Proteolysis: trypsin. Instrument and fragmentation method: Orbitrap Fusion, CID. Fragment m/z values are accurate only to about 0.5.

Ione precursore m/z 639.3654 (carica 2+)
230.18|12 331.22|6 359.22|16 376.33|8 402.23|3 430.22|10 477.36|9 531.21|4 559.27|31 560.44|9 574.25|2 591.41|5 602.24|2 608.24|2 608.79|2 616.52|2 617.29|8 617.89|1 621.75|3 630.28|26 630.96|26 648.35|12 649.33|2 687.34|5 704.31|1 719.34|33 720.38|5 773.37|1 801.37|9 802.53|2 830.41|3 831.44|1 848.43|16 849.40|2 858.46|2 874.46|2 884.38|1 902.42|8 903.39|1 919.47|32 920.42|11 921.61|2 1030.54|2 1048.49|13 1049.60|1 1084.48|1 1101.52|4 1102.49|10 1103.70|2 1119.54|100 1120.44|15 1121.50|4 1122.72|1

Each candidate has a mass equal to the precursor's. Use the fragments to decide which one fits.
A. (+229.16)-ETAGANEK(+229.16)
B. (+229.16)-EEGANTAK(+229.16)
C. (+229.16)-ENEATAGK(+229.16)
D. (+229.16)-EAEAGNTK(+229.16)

Candidate D, (+229.16)-EAEAGNTK(+229.16).

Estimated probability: 0.99
Ions assigned: 376.33 y1 +K(+229.16); 477.36 y2 +T; 591.41 y3 +N; 648.35 y4 +G; 719.34 y5 +A; 848.43 y6 +E; 919.47 y7 +A; 359.22 b1 +(+229.16)-E; 430.22 b2 +A; 559.27 b3 +E; 630.28 b4 +A; 687.34 b5 +G; 801.37 b6 +N; 902.42 b7 +T; 830.41 y6-H2O; 884.38 b7-H2O; 331.22 a1; 402.23 a2; 531.21 a3; 560.44 b3 isotope; 649.33 y4 isotope; 720.38 y5 isotope; 802.53 b6 isotope; 849.40 y6 isotope; 903.39 b7 isotope; 920.42 y7 isotope